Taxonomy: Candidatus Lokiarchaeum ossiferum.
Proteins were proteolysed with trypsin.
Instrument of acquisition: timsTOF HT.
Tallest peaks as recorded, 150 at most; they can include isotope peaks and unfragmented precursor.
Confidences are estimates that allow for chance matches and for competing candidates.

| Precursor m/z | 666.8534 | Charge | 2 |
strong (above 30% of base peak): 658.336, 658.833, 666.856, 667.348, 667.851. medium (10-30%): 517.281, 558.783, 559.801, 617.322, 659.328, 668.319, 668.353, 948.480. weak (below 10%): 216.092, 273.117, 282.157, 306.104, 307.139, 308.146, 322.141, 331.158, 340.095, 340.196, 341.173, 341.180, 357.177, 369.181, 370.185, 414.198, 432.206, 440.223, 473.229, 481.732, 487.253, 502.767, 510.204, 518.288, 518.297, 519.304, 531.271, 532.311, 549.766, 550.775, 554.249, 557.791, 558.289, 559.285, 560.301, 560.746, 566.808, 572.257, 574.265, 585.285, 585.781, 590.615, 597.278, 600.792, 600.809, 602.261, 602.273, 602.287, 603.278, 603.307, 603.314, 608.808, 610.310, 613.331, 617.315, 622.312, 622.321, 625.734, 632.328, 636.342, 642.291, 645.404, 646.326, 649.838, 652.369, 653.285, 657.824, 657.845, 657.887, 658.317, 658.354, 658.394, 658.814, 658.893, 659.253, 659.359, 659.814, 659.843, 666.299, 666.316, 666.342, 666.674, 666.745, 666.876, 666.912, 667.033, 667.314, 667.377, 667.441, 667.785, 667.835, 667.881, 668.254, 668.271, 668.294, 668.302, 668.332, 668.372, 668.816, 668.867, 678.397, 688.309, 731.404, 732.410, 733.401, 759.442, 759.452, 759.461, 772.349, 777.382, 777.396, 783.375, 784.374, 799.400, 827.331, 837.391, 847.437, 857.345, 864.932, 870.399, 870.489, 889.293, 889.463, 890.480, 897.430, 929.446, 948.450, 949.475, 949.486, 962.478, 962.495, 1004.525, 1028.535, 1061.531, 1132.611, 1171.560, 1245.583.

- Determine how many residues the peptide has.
  The peptide has 12 residues.

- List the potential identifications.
  VTQNMNLGATRK (prob. 99%)

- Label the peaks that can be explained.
  502.77	y9^2+
532.31	y5
557.79	y10-H2O^2+
558.29	y10-H2O^2+ iso1
566.81	y10^2+
574.27	b5
585.29	b11-NH3^2+
608.81	y11-NH3^2+
617.32	y11^2+
645.40	y6
657.85	prec-H2O^2+
658.34	prec-NH3^2+
666.86	prec^2+
688.31	b6
759.45	y7
783.38	b7-H2O
784.37	b7-H2O iso1
890.48	y8
929.45	b9
1004.53	y9
1132.61	y10

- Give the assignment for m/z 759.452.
  Peak at m/z 759.452, assigned y7: the last 7 residues (NLGATRK), charge 1+.

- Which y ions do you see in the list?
  y5, y6, y7, y8, y9, y10 and y11.

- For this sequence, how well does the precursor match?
  The m/z calculates to 666.8563, so the error is -4.3 ppm.

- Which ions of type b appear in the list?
  b5, b6 and b9.